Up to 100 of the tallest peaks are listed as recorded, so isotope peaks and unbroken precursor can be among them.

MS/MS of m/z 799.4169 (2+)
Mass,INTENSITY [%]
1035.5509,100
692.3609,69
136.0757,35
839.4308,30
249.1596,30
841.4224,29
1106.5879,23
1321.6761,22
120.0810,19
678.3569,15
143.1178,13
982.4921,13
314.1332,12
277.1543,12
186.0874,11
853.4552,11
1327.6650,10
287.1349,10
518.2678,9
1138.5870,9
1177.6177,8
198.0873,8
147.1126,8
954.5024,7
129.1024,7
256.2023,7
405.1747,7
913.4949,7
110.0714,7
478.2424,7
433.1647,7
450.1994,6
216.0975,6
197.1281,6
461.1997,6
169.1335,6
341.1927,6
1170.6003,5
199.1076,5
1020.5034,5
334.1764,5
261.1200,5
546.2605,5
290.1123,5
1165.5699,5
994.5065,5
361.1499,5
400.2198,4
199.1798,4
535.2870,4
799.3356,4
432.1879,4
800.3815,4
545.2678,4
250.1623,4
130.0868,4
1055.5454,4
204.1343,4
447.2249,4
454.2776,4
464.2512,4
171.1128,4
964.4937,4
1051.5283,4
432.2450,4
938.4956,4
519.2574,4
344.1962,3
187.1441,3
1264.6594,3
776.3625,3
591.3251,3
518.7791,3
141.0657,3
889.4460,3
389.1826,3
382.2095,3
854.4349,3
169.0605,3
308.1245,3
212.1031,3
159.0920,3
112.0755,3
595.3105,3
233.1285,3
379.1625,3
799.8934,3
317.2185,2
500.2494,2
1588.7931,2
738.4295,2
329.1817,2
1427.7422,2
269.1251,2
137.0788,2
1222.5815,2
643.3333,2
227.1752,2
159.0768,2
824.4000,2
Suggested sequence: LYGSAAPVFPYD(cam)LK
ID confidence: 55%
Measured neutral mass: 1596.819 Da
What each peak is: 1035.5509 [y8], 692.3609 [y5], 136.0757 [imm. Y], 839.4308 [y6], 249.1596 [a2], 1106.5879 [y9], 1321.6761 [y12], 120.0810 [imm. F], 277.1543 [b2], 287.1349 [GSAA internal], 1177.6177 [y10], 198.0873 [GSA-H2O internal], 147.1126 [y1], 129.1024 [y1-H2O], 216.0975 [GSA internal], 197.1281 [PV internal], 169.1335 [PV-CO internal], 334.1764 [b3], 290.1123 [YGS-H2O internal], 545.2678 [b6-H2O], 250.1623 [a2 isotope], 130.0868 [y1-NH3], 432.2450 [y3], 938.4956 [y7], 344.1962 [PVF internal], 1264.6594 [y11], 776.3625 [PVFPYD(cam) internal], 141.0657 [SA-H2O internal], 308.1245 [YGS internal], 595.3105 [y4], 379.1625 [YGSA internal], 137.0788 [imm. Y isotope], 159.0768 [SA internal]

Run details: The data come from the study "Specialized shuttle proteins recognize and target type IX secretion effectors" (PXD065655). Species of origin: Flavobacterium johnsoniae. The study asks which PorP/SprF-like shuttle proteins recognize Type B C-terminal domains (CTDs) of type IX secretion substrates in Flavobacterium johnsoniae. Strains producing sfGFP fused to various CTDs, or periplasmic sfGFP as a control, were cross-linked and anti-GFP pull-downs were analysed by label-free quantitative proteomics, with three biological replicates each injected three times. Sample conditions: strain: CJ1827 (streptomycin-resistant derivative of ATCC 17061); material: cell lysate; medium: Casitone Yeast Extract (CYE); extract: anti-GFP co-immunoprecipitation after DSSO cross-linking. Proteins were subjected to digestion with trypsin. Which instrument? Q Exactive Plus. Multiply charged fragments may be listed at their singly charged m/z, since the data were charge-deconvoluted.